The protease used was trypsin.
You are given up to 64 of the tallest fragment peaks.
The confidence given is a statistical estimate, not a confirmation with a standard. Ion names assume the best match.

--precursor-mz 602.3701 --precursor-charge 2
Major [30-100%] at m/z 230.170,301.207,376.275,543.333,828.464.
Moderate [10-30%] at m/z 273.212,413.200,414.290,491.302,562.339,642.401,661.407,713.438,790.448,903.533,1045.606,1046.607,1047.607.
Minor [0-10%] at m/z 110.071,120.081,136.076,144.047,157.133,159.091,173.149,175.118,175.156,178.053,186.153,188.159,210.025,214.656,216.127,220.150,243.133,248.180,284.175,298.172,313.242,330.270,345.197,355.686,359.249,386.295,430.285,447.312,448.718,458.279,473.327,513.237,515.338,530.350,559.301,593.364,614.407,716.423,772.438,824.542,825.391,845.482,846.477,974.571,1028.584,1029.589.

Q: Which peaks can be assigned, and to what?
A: 376.275 (y1); 491.302 (y2); 562.339 (y3); 661.407 (y4); 790.448 (y5); 903.533 (y6); 301.207 (b1); 414.290 (b2); 543.333 (b3); 642.401 (b4); 713.438 (b5); 828.464 (b6); 359.249 (y1-NH3); 772.438 (y5-H2O); 273.212 (a1); 386.295 (a2); 515.338 (a3); 614.407 (a4); 593.364 (precursor-H2O^2); 243.133 (internal LE); 230.170 (cleaved tag)

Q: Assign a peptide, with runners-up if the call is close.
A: [TMT6plex]-ALEVADK[TMT6plex] 0.99

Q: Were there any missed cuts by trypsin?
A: No site was missed.

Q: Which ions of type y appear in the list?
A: y1, y2, y3, y4, y5 and y6.

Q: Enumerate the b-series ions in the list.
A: b1, b2, b3, b4, b5 and b6.

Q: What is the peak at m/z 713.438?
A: m/z 713.438 is assigned as b5, that is, the first 5 residues (ALEVA), charge 1+.